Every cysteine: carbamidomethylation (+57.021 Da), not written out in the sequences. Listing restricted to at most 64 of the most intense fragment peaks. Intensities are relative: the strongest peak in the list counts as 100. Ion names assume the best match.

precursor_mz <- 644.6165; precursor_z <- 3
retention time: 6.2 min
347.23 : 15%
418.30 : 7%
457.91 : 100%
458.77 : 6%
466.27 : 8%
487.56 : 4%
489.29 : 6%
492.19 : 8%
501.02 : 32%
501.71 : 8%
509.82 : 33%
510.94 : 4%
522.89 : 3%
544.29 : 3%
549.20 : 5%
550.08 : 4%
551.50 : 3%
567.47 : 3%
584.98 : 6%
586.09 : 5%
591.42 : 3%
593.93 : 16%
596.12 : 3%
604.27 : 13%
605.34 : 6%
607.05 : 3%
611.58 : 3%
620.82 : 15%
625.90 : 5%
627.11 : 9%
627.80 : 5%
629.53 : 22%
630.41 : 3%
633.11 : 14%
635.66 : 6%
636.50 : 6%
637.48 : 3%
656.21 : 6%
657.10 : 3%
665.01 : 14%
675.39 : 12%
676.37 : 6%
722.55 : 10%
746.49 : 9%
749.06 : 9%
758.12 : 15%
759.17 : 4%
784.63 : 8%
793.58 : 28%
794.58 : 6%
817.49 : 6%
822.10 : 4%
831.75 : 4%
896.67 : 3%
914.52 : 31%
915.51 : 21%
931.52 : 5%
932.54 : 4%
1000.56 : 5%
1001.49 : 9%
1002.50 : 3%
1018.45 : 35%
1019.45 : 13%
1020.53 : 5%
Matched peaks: 347.23: y3 +GDR, 418.30: y4 +A, 489.29: y5 +A, 604.27: y6 +D, 675.39: y7 +A, 746.49: y8 +A, 817.49: y9 +A, 914.52: y10 +P, 457.91: y10²⁺, 1001.49: y11 +S, 931.52: b8, 466.27: b8²⁺, 1018.45: b9 +S, 509.82: b9²⁺, 629.53: b12²⁺ +PAA, 665.01: b13²⁺ +A, 722.55: b14²⁺ +D, 758.12: b15²⁺ +A, 793.58: b16²⁺ +A, 822.10: b17²⁺ +G, 749.06: b15-H2O²⁺, 784.63: b16-H2O²⁺, 501.02: b9-H2O²⁺ or y11²⁺, 593.93: b11²⁺ or y13²⁺, 605.34: y6 13C, 676.37: y7 13C, 915.51: y10 13C, 1002.50: y11 13C, 1019.45: b9 13C
Match: ETRDEDNASPAAADAAGDR [99%]
PTMs: none
Elemental formula: C74H118N26O35
Calculated mass: 1930.8253 Da
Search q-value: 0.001
Taxon: Leishmania infantum
Measured neutral mass: 1930.828 Da

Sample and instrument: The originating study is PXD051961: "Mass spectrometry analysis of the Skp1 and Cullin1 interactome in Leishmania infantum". The sample was obtained from Leishmania infantum. Promastigote NP-40 lysates (20 mg protein) immunoprecipitated with anti-myc beads, on-bead trypsin digestion, C18 StageTip desalting; EASY-nLC PicoFrit C18 65 min gradient, Orbitrap Velos DDA top20 CID; Proteome Discoverer/Sequest. Experimental condition: material: promastigote cells; genotype: parental Cas9 T7 (untagged control); treatment: anti-myc pull-down, no bait (control); extract: anti-myc immunoprecipitate, on-bead tryptic digest. The proteins underwent trypsin digestion. Instrument: LTQ Orbitrap Velos; fragmentation: CID. Low-resolution MS/MS; allow 0.5 m/z on fragment masses.